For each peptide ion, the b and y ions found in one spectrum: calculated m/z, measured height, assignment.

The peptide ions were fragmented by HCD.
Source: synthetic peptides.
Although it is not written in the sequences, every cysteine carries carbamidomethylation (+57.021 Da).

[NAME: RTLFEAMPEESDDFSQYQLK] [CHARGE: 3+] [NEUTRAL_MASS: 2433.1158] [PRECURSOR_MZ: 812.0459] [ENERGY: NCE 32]
1585.702[49] "y13",
1521.653[10] "b13",
1488.649[29] "y12",
1359.606[67] "y11",
1230.564[137] "y10",
1204.567[59] "b10",
1143.532[82] "y9",
1075.524[108] "b9",
1028.505[119] "y8",
913.478[135] "y7",
849.429[999] "b7",
793.354[155] "y13++",
766.409[210] "y6",
718.388[510] "b6",
679.377[81] "y5",
647.351[212] "b5",
551.319[150] "y4",
518.309[46] "b4",
388.255[72] "y3",
359.698[17] "b6++",
260.197[95] "y2",
147.113[122] "y1"
//

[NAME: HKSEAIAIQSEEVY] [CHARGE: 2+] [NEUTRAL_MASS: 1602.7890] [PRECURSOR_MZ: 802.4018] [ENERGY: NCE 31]
1422.722[27] "b13",
1323.654[346] "b12",
1194.611[155] "b11",
1065.569[118] "b10",
978.537[504] "b9",
850.478[959] "b8",
754.325[37] "y6",
737.394[920] "b7",
666.357[811] "b6",
662.331[999] "b12++",
626.267[18] "y5",
597.809[478] "b11++",
553.273[320] "b5",
533.288[273] "b10++",
489.772[366] "b9++",
482.236[115] "b4",
425.743[263] "b8++",
410.192[45] "y3",
369.201[213] "b7++",
353.193[44] "b3",
281.150[488] "y2",
266.161[340] "b2",
182.081[580] "y1"
//

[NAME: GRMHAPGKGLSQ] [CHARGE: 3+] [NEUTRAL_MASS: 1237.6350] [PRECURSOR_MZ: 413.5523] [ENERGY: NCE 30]
892.457[10] "b9",
835.436[12] "b8",
757.420[25] "y8",
707.341[27] "b7",
686.383[634] "y7",
650.319[9] "b6",
589.330[169] "y6",
553.266[502] "b5",
546.790[61] "b11++",
532.309[66] "y5",
503.274[68] "b10++",
482.229[999] "b4",
446.732[157] "b9++",
418.221[50] "b8++",
404.214[12] "y4",
379.214[15] "y8++",
354.174[23] "b7++",
345.170[78] "b3",
343.695[516] "y7++",
325.663[19] "b6++",
277.137[326] "b5++",
241.618[903] "b4++",
234.108[157] "y2",
214.130[58] "b2",
147.076[354] "y1"
//

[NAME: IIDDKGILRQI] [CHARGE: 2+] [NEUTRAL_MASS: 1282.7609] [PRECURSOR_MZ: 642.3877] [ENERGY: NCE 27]
1057.600[948] "y9",
942.573[174] "y8",
827.546[291] "y7",
755.430[153] "b7",
699.451[999] "y6",
585.846[888] "y10++",
576.840[772] "b10++",
529.304[777] "y9++",
471.790[274] "y8++",
457.229[142] "b4",
342.202[126] "b3",
227.175[272] "b2",
132.102[161] "y1"
//